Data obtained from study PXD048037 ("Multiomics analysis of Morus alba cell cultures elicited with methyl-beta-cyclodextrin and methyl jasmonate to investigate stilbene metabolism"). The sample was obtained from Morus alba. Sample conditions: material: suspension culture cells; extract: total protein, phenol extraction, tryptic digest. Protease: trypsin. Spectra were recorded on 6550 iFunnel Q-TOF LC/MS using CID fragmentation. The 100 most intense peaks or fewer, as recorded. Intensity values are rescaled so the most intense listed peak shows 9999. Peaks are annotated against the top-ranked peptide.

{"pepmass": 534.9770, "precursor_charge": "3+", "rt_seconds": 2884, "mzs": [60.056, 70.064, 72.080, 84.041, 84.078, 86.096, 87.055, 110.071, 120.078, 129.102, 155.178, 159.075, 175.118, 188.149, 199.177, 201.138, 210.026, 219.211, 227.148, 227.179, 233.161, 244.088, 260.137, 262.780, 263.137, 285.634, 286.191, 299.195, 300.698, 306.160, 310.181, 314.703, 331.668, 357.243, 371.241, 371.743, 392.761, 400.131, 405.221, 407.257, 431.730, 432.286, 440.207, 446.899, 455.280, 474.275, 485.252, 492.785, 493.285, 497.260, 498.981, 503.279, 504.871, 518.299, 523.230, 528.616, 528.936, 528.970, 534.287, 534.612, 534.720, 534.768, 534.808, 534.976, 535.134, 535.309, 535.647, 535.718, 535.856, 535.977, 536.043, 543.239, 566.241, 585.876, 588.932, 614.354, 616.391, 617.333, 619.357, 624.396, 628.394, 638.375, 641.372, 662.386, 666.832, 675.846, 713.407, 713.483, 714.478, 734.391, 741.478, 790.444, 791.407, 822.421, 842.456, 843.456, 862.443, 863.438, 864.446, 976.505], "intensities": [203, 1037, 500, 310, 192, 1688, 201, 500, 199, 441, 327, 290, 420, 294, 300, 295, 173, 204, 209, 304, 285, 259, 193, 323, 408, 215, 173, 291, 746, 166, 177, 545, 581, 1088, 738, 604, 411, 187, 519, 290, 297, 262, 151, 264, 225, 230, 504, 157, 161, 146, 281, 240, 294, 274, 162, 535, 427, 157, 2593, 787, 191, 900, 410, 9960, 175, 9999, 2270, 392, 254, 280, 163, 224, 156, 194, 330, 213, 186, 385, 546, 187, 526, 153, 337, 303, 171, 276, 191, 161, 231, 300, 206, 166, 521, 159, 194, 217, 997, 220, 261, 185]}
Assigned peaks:
precursor(3+) M+1	535.31
precursor(3+)	534.98
precursor(3+) M+2	535.65
immonium L/I	86.10
immonium P	70.06
y(8)	862.44
b(6)(2+)	371.24
b(6)(2+) M+1	371.74
y(5)	619.36
b(5)(2+)	314.70
b(5)	628.39
y(7)	791.41
y(3)	405.22
immonium V	72.08
y(1)	175.12
y(12)-H2O(2+)	641.37
y(6)	734.39
y(8)(2+)	431.73
precursor(3+) M+3	535.98
b(6)	741.48
immonium F	120.08
y(5)(2+)	310.18
y(2)	306.16
b(9)(2+) M+1	493.29
a(6)	713.48
precursor-H2O(3+)	528.97
b(9)(2+)	492.79
Best match: FRKPVIAGDTLVMR
Conf.: almost certain, 99%
Next best: none
Error: +1.0 ppm; Matched intensity: 58%; Cleavages seen: 8 of 13; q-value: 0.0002; Precursor neutral mass: 1601.909 Da; Order taken from the database: F1-V5, T10-L11